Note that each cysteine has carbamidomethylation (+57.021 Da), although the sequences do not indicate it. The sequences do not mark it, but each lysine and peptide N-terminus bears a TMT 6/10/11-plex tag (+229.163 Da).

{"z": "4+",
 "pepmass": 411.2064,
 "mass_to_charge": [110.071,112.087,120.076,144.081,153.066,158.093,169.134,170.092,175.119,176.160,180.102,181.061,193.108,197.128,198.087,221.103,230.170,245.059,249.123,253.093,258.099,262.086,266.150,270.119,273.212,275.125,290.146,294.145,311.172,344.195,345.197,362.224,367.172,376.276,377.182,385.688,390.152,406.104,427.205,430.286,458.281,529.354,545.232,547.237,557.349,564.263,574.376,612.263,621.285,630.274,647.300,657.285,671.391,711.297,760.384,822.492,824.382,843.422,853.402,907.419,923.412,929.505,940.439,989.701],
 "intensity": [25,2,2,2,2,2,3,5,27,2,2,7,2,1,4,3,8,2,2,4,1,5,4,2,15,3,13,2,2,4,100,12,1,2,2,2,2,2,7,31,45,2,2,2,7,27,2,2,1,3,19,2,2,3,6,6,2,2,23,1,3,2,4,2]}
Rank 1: DIVNM[Oxidation]LM[Oxidation]HHDR
Confidence in the match: 0.99
Elemental formula: C65[13C]4H113N20[15N]O21S2 | Precursor error: -0.1 ppm | Neutral mass: 1640.796 Da | Order not shown by the fragments: none
What each peak is: b1 (345.197), b2 (458.281), a2 (430.286), y4 (564.263), y1 (175.119), H immonium (110.071), y5-CH4SO (647.300), y2 (290.146), whole tag (230.170), y3 (427.205), b3 (557.349), y6-CH4SO (760.384), internal-NM[Oxidation] (262.086), internal-HD (253.093), internal-HH (275.125), y5 (711.297), b4 (671.391), y1-NH3 (158.093), y6 (824.382), a3 (529.354), y4-NH3 (547.237), internal-HHD (390.152), R-NH3 immonium (112.087), y7-CH4SO (907.419)

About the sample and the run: Origin (species): Homo sapiens. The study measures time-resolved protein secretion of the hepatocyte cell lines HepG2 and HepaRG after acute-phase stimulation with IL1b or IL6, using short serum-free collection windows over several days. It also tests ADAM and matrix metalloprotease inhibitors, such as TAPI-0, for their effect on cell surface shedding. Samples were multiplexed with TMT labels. Secretomes dried, processed by SP3, digested with trypsin/LysC, TMT-labelled, pooled, high-pH reversed-phase fractionated into 8 fractions; nanoLC C18 50 cm, DDA on Q Exactive Plus or Orbitrap Fusion Lumos. Sample details: material: secretome (cell culture supernatant). The peptides result from digestion with trypsin.